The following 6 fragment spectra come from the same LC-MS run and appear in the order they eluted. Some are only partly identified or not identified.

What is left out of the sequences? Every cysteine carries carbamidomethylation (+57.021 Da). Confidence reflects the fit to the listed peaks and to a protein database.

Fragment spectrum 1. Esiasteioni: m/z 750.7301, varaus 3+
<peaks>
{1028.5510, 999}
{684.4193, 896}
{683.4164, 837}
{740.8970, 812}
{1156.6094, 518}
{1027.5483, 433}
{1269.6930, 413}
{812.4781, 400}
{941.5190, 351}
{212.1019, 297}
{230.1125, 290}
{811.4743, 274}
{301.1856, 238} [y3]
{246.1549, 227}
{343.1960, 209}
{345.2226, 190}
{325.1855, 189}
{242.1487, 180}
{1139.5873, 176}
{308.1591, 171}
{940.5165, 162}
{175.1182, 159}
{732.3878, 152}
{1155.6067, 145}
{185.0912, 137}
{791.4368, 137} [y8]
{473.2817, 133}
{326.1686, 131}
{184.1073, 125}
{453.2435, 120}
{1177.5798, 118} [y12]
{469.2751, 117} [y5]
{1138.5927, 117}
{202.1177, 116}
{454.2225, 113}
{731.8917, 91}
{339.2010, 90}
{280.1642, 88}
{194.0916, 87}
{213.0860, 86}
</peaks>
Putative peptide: VKPTAPPLDGPPSDSPPQPAPGK
Conf.: 0.60
Not ruled out: something else (prob. 0.40)
Probably mixed in: QTLQSEQPLQVAR/2 at m/z 749.40, with y1 175.1182, b2 230.1125, y2 246.1549, b3 343.1960, y3 345.2226, y4 473.2817, y6 683.4164, y7 811.4743, y8 940.5165, y9 1027.5483, y10 1155.6067

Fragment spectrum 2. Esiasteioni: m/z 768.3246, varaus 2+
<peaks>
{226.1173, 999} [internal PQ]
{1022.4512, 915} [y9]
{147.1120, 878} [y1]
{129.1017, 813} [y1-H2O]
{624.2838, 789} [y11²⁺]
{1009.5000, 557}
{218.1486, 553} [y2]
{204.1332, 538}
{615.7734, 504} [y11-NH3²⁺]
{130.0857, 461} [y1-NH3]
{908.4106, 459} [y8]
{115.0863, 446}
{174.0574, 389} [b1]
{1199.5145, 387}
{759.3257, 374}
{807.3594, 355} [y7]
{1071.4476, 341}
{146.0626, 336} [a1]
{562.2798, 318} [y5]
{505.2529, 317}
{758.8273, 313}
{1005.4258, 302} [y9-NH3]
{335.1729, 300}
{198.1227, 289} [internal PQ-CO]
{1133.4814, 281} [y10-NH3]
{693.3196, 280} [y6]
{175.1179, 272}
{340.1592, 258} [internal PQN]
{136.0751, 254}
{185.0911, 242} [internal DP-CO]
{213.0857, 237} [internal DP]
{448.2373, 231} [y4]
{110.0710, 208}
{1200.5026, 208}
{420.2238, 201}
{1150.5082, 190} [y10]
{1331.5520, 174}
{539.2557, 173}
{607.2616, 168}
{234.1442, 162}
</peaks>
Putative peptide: (ac)-MDPQNTNMNTEAK
Conf.: 0.99
Modified residues: acetylation on the N-terminus
Calculated monoisotopic mass: 1534.6392 Da
Precursor error: -3.0 ppm
Cleavages seen: 11 of 12
Taxon: Sparus aurata

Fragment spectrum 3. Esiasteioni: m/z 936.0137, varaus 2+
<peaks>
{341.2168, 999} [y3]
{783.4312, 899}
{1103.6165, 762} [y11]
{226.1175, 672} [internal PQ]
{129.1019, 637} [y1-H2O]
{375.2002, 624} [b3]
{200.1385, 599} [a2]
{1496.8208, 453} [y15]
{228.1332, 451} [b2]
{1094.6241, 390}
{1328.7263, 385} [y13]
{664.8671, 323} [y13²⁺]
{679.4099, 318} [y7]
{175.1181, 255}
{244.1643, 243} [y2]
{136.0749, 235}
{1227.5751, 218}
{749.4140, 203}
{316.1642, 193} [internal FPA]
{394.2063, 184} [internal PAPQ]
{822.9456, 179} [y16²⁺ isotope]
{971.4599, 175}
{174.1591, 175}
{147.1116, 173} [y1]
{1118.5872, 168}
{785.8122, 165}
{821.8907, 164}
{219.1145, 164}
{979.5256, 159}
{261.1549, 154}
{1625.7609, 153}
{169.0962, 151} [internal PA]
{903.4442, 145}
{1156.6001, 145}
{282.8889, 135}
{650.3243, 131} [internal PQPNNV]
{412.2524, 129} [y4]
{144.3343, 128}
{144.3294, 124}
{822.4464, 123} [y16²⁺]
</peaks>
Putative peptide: NLFPAPQPNNVPVAAPPK
Conf.: 0.99
Modified residues: none
Calculated monoisotopic mass: 1870.0101 Da
Precursor error: +1.5 ppm
Cleavages seen: 9 of 17
Taxon: Sparus aurata

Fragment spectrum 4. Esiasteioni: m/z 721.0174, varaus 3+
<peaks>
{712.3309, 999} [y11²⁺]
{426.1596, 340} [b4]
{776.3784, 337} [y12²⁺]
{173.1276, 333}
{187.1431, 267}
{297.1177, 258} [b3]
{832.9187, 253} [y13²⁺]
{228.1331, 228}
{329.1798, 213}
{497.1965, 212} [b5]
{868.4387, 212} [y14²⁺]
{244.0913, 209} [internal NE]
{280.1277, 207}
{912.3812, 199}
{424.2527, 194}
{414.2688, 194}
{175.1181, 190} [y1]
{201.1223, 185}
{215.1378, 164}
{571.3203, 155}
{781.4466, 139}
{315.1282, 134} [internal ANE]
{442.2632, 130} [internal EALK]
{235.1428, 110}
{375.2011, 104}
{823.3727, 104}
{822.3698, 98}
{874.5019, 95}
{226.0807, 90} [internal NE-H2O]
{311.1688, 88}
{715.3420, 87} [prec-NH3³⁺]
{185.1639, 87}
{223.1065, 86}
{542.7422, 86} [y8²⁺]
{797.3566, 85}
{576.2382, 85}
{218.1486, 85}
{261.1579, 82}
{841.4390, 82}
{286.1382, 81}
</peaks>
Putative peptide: (pyro)-QANEALKPLETFCDETRR
Conf.: 0.90
Modified residues: cyclisation to pyroglutamate on the N-terminus
Calculated monoisotopic mass: 2160.0270 Da
Precursor error: +1.6 ppm
Cleavages seen: 7 of 17
Taxon: Sparus aurata

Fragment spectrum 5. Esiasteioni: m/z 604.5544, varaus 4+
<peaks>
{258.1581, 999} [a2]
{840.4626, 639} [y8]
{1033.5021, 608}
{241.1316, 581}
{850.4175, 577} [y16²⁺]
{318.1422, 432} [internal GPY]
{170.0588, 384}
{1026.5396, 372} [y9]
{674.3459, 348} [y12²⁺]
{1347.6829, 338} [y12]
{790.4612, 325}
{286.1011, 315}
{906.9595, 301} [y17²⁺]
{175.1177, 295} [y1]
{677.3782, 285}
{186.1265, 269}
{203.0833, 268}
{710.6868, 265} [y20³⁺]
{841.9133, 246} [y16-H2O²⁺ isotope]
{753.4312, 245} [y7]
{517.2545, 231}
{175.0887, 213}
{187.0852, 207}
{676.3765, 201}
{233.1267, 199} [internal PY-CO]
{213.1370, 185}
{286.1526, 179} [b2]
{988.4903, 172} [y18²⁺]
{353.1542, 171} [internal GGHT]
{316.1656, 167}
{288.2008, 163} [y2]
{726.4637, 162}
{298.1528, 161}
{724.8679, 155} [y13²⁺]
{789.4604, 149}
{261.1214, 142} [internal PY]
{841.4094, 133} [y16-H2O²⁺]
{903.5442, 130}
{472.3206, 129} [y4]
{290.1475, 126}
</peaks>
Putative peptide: WVGPYIGGHTPSHWSGSHAILR
Conf.: 0.90
Modified residues: none
Calculated monoisotopic mass: 2414.2032 Da
Precursor error: -6.1 ppm
Cleavages seen: 12 of 21
Taxon: Sparus aurata

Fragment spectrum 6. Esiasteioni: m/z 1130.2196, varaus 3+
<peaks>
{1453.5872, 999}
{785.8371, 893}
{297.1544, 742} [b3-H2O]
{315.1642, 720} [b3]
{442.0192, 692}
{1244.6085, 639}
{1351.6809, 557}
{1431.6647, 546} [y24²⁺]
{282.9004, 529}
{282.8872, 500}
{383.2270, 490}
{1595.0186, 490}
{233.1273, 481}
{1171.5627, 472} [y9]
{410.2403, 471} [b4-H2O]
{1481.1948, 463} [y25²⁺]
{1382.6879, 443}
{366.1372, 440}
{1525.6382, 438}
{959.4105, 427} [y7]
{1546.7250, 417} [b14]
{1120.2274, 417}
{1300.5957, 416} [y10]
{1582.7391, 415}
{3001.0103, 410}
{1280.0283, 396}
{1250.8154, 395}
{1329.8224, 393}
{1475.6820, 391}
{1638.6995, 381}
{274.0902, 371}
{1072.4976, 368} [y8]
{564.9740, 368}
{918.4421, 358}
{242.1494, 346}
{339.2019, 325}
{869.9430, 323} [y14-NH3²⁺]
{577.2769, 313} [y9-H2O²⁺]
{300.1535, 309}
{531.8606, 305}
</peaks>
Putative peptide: LNSIVNDFWAEISGSVDKIEVLYEDETFR
Conf.: 0.90
Modified residues: none
Calculated monoisotopic mass: 3387.6511 Da
Precursor error: -4.2 ppm
Cleavages seen: 8 of 28
Taxon: Sparus aurata

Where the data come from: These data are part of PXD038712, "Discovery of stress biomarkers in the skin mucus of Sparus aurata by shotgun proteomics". The sample was taken from Sparus aurata. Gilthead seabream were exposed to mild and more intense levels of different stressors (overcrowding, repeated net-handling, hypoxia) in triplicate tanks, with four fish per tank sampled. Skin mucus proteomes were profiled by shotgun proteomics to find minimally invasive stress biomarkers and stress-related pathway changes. Peptides were produced with trypsin as the protease. Run on Q Exactive.